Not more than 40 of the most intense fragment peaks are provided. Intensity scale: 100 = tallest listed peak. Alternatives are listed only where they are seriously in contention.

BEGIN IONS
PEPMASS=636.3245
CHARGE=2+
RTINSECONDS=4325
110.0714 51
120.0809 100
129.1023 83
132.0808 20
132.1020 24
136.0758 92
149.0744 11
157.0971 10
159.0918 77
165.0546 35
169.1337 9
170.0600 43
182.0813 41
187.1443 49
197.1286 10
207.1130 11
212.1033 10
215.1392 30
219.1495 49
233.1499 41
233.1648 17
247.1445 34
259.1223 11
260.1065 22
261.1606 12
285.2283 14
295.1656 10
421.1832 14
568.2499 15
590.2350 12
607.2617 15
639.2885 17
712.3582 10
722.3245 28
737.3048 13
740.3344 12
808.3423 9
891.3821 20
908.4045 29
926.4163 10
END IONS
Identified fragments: imm(H) at 110.0714; imm(F) at 120.0809; y(1) at 132.1020; imm(W) at 159.0918; y(2)-H2O at 215.1392; y(2) at 233.1499; internal PEGH at 421.1832; internal PEGHF at 568.2499; b(5) at 607.2617; internal PEGHFA at 639.2885; b(8)-H2O at 908.4045; b(8) at 926.4163
Candidates:
- WPEGHFATITL: 90%
Modified residues: none
Chemical formula: C61H86N14O16
Theoretical neutral mass: 1270.6346 Da
Mass error: -0.1 ppm
Share of listed intensity explained: 38%
Cleavages seen: 4 of 10
Source protein: Activator of 90 kDa heat shock protein ATPase homolog 1 (AHSA1, O95433)
Species: Homo sapiens
Neutral mass: 1270.634 Da
Order taken from the database: W1-H5, F6-T8

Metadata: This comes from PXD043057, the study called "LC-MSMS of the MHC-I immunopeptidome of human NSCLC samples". In terms of species, the sample is from Homo sapiens. Conditions of this sample: material: lung tumor tissue; clinical group: non-small cell lung carcinoma; extract: MHC class I immunoprecipitation (W6/32), eluted peptides. Enzyme field: none; sample not digested. The data come from orbitrap.